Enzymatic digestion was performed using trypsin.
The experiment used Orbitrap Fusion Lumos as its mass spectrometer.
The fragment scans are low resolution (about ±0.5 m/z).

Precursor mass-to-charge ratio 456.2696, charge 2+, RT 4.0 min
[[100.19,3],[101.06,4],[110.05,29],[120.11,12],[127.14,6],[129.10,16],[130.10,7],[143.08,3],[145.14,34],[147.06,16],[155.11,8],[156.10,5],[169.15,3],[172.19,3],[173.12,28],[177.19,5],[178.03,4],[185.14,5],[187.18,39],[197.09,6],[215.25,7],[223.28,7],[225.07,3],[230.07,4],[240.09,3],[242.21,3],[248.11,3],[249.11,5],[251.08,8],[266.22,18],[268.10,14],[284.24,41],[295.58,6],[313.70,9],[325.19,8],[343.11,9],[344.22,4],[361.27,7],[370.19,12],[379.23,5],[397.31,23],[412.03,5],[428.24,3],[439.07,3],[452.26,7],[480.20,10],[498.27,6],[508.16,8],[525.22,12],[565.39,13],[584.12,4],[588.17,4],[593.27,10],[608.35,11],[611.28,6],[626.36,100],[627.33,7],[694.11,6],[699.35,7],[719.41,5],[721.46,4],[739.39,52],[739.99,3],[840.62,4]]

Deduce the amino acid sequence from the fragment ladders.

Neutral precursor mass: 910.525 Da, from m/z 456.2696 at charge 2+.

y ladder (C-terminus first), start = water + proton (19.018):
y1 147.06: +128.04 = K/Q
y2 248.11: +101.05 = T
y3 361.27: +113.16 = L/I
y4 498.27: +137.00 = H
y5 626.36: +128.09 = K/Q
y6 739.39: +113.03 = L/I
Subtract the last y ion from the whole peptide (MH+): 172.14 = maybe A + T, or D + G; order not shown

So far the sequence reads (172.14 Da)L(K/Q)HLT(K/Q), with masses in place of the unread parts. L = Leu or Ile.

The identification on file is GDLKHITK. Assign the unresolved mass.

GD weighs 172.048, for the gap of 172.14.
Total: 910.524 Da calculated, 910.525 Da from the precursor.

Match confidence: 99%
Fragment ions: 110.05 = imm H | 129.10 = y1-H2O | 145.14 = a2 | 147.06 = y1 | 155.11 = b2-H2O | 173.12 = b2 | 230.07 = y2-H2O | 248.11 = y2 | 268.10 = b3-H2O | 313.70 = y5++ | 343.11 = y3-H2O | 361.27 = y3 | 370.19 = y6++ | 397.31 = b4-NH3 | 480.20 = y4-H2O | 498.27 = y4 | 608.35 = y5-H2O | 626.36 = y5 | 627.33 = y5 isotope | 721.46 = y6-H2O | 739.39 = y6